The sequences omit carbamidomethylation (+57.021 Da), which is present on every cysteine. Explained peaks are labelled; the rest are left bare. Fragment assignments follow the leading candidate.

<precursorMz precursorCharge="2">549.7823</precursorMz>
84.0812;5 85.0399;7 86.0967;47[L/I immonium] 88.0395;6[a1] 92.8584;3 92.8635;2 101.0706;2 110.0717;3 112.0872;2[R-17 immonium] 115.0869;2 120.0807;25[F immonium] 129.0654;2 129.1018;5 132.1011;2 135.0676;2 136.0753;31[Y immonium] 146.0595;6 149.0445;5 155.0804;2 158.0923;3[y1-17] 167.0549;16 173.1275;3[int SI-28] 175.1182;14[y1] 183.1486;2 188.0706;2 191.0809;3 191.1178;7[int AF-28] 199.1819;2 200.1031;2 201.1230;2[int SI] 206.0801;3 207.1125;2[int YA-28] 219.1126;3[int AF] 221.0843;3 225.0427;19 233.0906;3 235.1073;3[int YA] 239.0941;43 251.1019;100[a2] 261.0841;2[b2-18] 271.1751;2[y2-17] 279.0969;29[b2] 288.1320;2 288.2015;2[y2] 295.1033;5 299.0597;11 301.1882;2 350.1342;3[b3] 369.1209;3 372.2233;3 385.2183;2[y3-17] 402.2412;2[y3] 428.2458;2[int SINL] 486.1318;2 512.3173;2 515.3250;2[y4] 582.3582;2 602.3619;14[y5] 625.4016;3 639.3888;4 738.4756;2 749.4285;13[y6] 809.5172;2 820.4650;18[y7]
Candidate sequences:
1. DYAFSINLR	99%
Modified residues: none | Chemical formula: C50H75N13O15 | Monoisotopic mass: 1097.5506 Da | Mass error: -0.5 ppm | Intensity explained: 64% | Backbone bonds with an ion: 7 of 8 | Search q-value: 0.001

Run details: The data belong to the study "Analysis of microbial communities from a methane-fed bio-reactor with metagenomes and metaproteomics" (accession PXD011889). Sample details: organism: bioreactor microbial community (Methylocystis, Pseudoxanthomonas, Meiothermus); treatment: methane with selenate as electron acceptor. The proteins were cleaved with trypsin. The peptide ions were fragmented by HCD; the mass spectrometer was Q Exactive Plus.